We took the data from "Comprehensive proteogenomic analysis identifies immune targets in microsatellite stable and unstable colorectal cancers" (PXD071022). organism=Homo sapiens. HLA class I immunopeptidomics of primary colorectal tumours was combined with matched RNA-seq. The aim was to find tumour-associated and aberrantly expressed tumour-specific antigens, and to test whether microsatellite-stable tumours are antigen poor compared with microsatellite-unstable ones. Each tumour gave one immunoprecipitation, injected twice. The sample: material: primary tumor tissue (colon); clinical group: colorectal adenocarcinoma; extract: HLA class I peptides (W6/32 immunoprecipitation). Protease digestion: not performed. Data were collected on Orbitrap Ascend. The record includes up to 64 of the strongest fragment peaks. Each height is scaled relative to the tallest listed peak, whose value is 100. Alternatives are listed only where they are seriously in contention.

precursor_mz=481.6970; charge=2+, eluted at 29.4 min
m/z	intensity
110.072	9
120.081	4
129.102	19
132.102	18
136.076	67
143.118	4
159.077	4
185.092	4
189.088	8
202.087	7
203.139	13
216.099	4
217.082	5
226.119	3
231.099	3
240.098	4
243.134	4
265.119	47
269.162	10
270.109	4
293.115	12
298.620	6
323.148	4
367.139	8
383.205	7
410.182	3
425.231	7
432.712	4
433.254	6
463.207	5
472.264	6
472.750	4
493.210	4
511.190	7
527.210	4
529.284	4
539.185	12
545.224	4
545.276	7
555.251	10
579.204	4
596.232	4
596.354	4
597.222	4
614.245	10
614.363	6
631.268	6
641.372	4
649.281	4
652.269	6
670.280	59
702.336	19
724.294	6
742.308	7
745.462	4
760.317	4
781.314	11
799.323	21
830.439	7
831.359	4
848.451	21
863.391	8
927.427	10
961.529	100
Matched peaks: 132.102 y1 +L | 269.162 y2 +H | 383.205 y4 +GG | 555.251 y6 +GD | 670.280 y7 +D | 799.323 y8 +E | 293.115 b2 +YE | 652.269 y7-H2O | 781.314 y8-H2O | 265.119 a2 | 367.139 internal-DGGH | 110.072 imm H | 136.076 imm Y
Best hit: YEDGDGGHL, near certain, 99%
Mods: none
Theoretical neutral mass: 961.3777 Da
Explained intensity: 41%
Bond coverage: 6 of 8
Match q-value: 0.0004
From protein: Collagen alpha-1(XII) chain (COL12A1, Q99715)
Residues: 2099-2107
Precursor neutral mass: 961.379 Da
Stretches of unproven order: G4-D5